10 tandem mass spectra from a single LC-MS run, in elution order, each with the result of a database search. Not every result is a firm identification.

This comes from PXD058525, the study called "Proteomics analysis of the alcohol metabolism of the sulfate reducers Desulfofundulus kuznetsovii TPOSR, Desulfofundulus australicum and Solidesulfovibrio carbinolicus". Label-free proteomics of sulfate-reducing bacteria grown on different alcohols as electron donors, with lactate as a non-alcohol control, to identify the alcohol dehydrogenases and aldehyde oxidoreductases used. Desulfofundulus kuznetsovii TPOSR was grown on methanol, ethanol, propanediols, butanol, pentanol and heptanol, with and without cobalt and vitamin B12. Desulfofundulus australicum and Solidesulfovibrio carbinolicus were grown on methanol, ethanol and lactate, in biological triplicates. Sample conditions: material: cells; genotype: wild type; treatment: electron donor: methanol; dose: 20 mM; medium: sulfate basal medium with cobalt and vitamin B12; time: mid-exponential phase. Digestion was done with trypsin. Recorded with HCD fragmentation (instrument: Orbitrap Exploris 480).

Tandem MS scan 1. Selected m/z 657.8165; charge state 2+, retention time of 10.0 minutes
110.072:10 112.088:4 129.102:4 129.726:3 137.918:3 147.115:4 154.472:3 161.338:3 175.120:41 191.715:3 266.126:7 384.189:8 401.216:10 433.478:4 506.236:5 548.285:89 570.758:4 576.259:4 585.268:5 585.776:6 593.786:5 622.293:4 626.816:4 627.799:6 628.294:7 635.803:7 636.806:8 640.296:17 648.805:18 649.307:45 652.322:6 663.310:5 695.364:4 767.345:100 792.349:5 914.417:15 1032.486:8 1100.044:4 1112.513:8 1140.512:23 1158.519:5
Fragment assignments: 110.072 (H immonium) | 112.088 (R-NH3 immonium) | 175.120 (y1) | 266.126 (b3) | 384.189 (y3-NH3) | 401.216 (y3) | 506.236 (b9^2) | 548.285 (y4) | 570.758 (b10^2) | 585.268 (y9-NH3^2) | 593.786 (y9^2) | 648.805 (precursor-H2O^2) | 649.307 (precursor-NH3^2) | 652.322 (b6) | 663.310 (y5) | 767.345 (b7) | 792.349 (y6) | 914.417 (b8) | 1032.486 (y8-NH3) | 1112.513 (a10) | 1140.512 (b10)
Likeliest peptide: GAHTREDFPER (secure)

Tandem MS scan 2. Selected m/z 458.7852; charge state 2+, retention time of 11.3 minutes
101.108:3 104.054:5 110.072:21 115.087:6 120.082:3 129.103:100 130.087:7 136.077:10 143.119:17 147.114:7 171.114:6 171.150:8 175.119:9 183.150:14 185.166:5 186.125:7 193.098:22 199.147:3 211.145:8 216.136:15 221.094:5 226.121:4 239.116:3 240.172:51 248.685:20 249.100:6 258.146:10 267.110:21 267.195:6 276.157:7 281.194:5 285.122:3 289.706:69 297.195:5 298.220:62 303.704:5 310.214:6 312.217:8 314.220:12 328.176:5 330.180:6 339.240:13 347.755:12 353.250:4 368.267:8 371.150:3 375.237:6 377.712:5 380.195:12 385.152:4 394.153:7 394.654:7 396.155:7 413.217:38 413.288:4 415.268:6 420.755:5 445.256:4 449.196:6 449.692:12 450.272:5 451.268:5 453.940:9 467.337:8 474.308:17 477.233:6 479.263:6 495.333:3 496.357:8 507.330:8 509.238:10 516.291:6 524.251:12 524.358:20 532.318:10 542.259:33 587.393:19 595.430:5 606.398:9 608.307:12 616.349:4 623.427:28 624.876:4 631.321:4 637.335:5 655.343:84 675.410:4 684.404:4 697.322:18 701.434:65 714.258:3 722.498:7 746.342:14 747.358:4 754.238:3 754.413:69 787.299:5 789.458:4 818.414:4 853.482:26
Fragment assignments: 101.108 (K immonium) | 175.119 (y1) | 216.136 (b2) | 330.180 (b3) | 375.237 (y3) | 415.268 (y7^2) | 450.272 (precursor-NH3^2) | 474.308 (y4) | 587.393 (y5) | 684.404 (y6-NH3) | 701.434 (y6)
Likeliest peptide: SKNLVTVR (probable)
Another precursor seems to contribute: KGKPIVVLEHEK (3+), giving 147.114 (y1) | 186.125 (b2) | 276.157 (y2) | 314.220 (b3) | 413.217 (y3) | 524.358 (b5) | 542.259 (y4) | 623.427 (b6) | 655.343 (y5) | 722.498 (b7) | 754.413 (y6) | 853.482 (y7)

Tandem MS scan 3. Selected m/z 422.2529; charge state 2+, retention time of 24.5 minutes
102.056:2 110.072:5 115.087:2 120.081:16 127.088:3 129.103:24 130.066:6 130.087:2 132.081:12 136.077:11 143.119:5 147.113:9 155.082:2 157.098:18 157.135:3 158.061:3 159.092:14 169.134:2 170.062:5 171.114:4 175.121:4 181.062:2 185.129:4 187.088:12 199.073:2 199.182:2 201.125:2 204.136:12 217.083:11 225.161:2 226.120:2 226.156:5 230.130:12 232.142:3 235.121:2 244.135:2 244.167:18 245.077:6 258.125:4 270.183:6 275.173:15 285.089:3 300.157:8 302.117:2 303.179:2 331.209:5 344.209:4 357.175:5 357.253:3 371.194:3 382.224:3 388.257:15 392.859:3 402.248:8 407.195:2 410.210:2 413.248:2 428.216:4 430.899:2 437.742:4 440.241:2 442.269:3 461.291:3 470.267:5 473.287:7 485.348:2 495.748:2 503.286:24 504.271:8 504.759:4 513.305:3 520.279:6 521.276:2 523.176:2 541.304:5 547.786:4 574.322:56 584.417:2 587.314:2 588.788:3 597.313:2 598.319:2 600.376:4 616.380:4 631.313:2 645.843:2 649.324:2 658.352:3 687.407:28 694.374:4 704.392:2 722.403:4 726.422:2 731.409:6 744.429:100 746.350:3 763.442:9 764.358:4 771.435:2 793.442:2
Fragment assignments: 129.103 (a2) | 130.087 (y1-NH3) | 143.119 (int(GL-CO)) | 147.113 (y1) | 157.098 (b2) | 157.135 (int(LA-CO)) | 171.114 (int(GL)) | 185.129 (int(LA)) | 204.136 (y2) | 270.183 (b3) | 275.173 (y3) | 300.157 (int(LAD)) | 344.209 (y7^2) | 371.194 (int(ADLA)) | 388.257 (y4) | 413.248 (precursor-H2O^2) | 503.286 (y5) | 574.322 (y6) | 687.407 (y7) | 726.422 (y8-H2O) | 744.429 (y8)
Likeliest peptide: VGLADLAGK (secure)
Another precursor seems to contribute: AWDEYDKLPK (3+), giving 244.167 (y2) | 258.125 (b2) | 357.253 (y3) | 485.348 (y4) | 600.376 (y5) | 763.442 (y6)

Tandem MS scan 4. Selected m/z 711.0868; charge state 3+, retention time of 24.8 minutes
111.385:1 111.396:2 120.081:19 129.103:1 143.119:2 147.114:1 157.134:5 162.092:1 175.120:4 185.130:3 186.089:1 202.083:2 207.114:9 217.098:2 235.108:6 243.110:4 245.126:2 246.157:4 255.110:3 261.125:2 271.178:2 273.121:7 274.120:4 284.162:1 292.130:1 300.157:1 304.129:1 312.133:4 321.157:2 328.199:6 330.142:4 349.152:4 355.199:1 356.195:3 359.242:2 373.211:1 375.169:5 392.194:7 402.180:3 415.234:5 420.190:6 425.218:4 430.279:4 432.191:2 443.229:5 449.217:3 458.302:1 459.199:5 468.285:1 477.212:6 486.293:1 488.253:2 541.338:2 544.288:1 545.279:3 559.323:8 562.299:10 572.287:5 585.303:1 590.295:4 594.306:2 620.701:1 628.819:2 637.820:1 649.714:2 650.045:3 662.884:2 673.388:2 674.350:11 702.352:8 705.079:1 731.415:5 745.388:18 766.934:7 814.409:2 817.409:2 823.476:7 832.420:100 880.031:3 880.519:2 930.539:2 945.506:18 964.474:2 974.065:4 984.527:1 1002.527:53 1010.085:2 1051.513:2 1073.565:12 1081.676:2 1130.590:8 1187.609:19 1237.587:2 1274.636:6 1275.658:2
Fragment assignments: 129.103 (y1-H2O) | 147.114 (y1) | 157.134 (a2) | 185.130 (b2) | 355.199 (b4-H2O) | 373.211 (b4) | 458.302 (a5) | 468.285 (b5-H2O) | 486.293 (b5) | 541.338 (y10^2) | 620.701 (y17^3) | 662.884 (y12^2) | 673.388 (y19^3) | 705.079 (precursor-H2O^3) | 731.415 (y13^2) | 766.934 (y14^2) | 823.476 (y15^2) | 880.031 (y16^2) | 930.539 (y17^2) | 974.065 (y18^2) | 1081.676 (y10) | 1130.590 (b11-NH3)
Likeliest peptide: LASTLIAHNEPLLRPAVSTK (probable)

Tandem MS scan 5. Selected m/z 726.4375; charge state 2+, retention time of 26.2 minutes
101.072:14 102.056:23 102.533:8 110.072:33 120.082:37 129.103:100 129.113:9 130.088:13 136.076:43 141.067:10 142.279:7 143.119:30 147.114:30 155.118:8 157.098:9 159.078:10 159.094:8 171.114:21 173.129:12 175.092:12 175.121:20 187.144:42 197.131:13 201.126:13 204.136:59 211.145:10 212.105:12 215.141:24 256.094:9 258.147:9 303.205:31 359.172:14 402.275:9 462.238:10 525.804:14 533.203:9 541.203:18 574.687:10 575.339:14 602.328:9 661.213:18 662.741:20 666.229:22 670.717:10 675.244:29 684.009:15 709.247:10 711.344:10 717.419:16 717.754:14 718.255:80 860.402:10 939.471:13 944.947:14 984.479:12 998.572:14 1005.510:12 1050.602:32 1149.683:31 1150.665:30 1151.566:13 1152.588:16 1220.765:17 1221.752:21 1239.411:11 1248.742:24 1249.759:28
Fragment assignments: 101.072 (Q immonium) | 102.056 (a1) | 129.103 (y1-H2O) | 129.113 (R immonium) | 130.088 (y1-NH3) | 147.114 (y1) | 204.136 (y2) | 215.141 (a2) | 303.205 (y3) | 402.275 (y4) | 525.804 (b9^2) | 575.339 (b10^2) | 1050.602 (b9) | 1149.683 (b10) | 1248.742 (b11)
Likeliest peptide: EIQVRVPVEVVGK (probable)

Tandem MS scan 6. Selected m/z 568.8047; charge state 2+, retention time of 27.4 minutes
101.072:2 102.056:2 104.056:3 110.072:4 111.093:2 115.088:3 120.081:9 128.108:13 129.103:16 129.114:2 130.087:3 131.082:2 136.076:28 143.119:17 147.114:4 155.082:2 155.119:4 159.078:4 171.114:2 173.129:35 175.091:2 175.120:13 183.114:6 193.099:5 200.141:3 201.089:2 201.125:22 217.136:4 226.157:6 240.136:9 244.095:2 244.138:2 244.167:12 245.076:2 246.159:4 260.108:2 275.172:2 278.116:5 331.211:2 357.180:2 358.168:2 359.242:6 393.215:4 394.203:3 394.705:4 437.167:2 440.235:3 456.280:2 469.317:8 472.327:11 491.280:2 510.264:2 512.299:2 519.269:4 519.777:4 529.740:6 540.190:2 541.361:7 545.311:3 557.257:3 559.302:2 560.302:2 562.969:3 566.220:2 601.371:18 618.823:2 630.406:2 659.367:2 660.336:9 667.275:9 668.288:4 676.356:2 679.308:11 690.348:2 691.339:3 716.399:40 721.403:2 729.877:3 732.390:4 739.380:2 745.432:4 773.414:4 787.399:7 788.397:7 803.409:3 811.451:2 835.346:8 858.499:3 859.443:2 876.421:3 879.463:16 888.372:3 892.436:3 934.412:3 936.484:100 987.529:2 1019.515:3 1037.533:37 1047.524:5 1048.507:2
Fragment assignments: 102.056 (E immonium) | 129.114 (R immonium) | 131.082 (int(TG-CO)) | 136.076 (Y immonium) | 159.078 (int(TG)) | 173.129 (a2) | 175.120 (y1) | 183.114 (b2-H2O) | 201.125 (b2) | 240.136 (b3-H2O) | 245.076 (int(DE)) | 246.159 (y2) | 359.242 (y3) | 437.167 (int(TGYD)) | 440.235 (y7^2) | 472.327 (y4) | 510.264 (y9-H2O^2) | 519.269 (y9^2) | 601.371 (y5) | 716.399 (y6) | 879.463 (y7) | 936.484 (y8) | 1019.515 (y9-H2O) | 1037.533 (y9)
Likeliest peptide: VTGYDELLAR (secure)
Another precursor seems to contribute: HFTNGYDVIDVDGVR (3+), giving 331.211 (y3) | 545.311 (y5) | 660.336 (y6) | 835.346 (b7) | 934.412 (b8)

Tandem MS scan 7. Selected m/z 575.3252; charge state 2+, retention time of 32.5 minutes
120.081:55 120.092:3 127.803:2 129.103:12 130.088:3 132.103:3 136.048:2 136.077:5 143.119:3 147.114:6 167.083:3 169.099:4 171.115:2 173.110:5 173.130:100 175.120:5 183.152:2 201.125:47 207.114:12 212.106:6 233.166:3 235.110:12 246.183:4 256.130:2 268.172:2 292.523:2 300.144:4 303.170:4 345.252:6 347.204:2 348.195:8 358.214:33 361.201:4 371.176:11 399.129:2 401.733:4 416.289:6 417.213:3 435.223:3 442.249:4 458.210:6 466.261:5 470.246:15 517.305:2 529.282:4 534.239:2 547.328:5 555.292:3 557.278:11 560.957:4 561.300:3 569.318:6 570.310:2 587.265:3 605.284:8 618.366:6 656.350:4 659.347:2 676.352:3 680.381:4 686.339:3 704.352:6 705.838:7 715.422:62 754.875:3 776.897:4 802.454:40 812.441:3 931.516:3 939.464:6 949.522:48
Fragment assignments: 120.081 (F immonium) | 129.103 (y1-H2O) | 130.088 (y1-NH3) | 143.119 (int(AV-CO)) | 147.114 (y1) | 169.099 (int(PA)) | 171.115 (int(AV)) | 173.130 (a2) | 201.125 (b2) | 207.114 (int(FS-CO)) | 235.110 (int(FS)) | 246.183 (y2) | 256.130 (int(SPA)) | 345.252 (y3) | 348.195 (b3) | 358.214 (y7^2) | 371.176 (int(PAMA)) | 401.733 (y8^2) | 416.289 (y4) | 417.213 (b4-H2O) | 435.223 (b4) | 466.261 (y9-H2O^2) | 470.246 (int(PAMAV)) | 547.328 (y5) | 569.318 (int(PAMAVV)) | 618.366 (y6) | 715.422 (y7) | 802.454 (y8) | 931.516 (y9-H2O) | 949.522 (y9)
Likeliest peptide: SLFSPAMAVVK (secure)

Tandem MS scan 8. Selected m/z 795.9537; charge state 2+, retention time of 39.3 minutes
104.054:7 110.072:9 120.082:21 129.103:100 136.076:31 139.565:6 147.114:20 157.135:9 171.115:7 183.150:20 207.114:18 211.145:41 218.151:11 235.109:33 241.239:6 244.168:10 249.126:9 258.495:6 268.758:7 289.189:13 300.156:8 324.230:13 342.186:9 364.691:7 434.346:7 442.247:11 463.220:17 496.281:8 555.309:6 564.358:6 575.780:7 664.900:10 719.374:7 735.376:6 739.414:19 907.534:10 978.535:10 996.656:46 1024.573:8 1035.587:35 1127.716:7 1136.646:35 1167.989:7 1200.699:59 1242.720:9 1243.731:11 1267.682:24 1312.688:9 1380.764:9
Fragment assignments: 104.054 (M immonium) | 120.082 (F immonium) | 129.103 (y1-H2O) | 147.114 (y1) | 183.150 (a2) | 211.145 (b2) | 218.151 (y2) | 289.189 (y3) | 324.230 (b3) | 342.186 (int(PLM)) | 739.414 (y15^2) | 907.534 (y9) | 1035.587 (y11) | 1136.646 (y12) | 1267.682 (y13) | 1380.764 (y14)
Likeliest peptide: LPLMTGALGSTFIAAK (secure)

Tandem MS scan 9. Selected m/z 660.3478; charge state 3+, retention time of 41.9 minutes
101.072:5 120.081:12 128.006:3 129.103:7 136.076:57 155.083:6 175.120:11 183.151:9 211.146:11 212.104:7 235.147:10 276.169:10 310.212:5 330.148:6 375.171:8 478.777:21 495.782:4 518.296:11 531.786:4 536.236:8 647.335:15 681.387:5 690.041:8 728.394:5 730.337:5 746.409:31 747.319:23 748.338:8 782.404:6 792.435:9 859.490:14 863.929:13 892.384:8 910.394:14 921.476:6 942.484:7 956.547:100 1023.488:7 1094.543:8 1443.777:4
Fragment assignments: 136.076 (Y immonium) | 175.120 (y1) | 183.151 (int(LP-CO)) | 211.146 (int(LP)) | 212.104 (int(PN)) | 235.147 (a2) | 276.169 (y2) | 310.212 (int(PLV)) | 375.171 (int(PNY)) | 478.777 (y8^2) | 518.296 (y4) | 536.236 (b5) | 647.335 (y5) | 681.387 (int(PLVELE)) | 728.394 (y6-H2O) | 746.409 (y6) | 747.319 (b7) | 859.490 (y7) | 892.384 (b8-H2O) | 910.394 (b8) | 956.547 (y8) | 1023.488 (b9) | 1443.777 (y12)
Likeliest peptide: VYGDTPNYLPLVELETR (secure)

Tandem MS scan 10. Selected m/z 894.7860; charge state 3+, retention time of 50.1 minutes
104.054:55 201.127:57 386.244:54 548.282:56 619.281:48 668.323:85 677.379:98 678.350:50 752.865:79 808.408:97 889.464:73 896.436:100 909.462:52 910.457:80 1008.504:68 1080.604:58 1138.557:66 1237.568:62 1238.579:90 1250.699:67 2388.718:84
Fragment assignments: 104.054 (M immonium) | 619.281 (b12^2) | 677.379 (y7) | 752.865 (b15^2) | 808.408 (y8) | 889.464 (y18^2) | 909.462 (y9) | 1237.568 (b12) | 1238.579 (b12 13C)
Likeliest peptide: TQPHGAPSEAFNPVAVAVTMGAGFVAR (uncertain)